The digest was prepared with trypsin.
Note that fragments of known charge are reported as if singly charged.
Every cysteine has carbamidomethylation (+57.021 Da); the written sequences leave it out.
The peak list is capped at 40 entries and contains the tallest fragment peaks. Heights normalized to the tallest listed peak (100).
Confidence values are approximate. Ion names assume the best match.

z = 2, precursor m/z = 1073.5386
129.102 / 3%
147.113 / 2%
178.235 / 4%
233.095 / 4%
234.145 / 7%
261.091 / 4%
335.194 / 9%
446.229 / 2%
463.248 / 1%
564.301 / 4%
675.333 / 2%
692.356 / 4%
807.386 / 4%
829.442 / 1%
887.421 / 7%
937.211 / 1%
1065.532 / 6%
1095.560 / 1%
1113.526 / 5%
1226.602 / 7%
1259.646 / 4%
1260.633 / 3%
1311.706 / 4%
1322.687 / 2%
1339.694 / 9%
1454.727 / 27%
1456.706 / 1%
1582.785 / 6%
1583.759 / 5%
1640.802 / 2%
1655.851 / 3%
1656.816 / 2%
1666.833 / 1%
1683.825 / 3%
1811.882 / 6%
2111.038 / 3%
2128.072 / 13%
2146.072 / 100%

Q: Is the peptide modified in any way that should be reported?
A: Yes, the peptide carries deamidation on N12.

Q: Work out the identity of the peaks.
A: prec = 2146.07, b12 = 1454.73, y3 = 335.19, b11 = 1339.69, b10 = 1226.60, b7 = 887.42, y2 = 234.15, b15 = 1811.88, b13 = 1582.79, b9 = 1113.53, a11 = 1311.71, y5 = 564.30, a2 = 233.10, b2 = 261.09, y11 = 1259.65, y7 = 807.39, y6 = 692.36, b14 = 1683.83, y1-H2O = 129.10, y4-NH3 = 446.23, y1 = 147.11, y6-NH3 = 675.33, y14^2 = 829.44, y4 = 463.25

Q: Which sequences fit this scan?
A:
#1 EMVEELRPEIIN(deam)QTQTSK (prob. 99%)

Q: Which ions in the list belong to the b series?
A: b2, b7, b9, b10, b11, b12, b13, b14 and b15.

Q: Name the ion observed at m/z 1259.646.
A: m/z 1259.646 corresponds to y11, i.e. the last 11 residues (PEIINQTQTSK), charge 1+.

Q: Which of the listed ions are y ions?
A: y1, y2, y3, y4, y5, y6, y7, y11 and y14.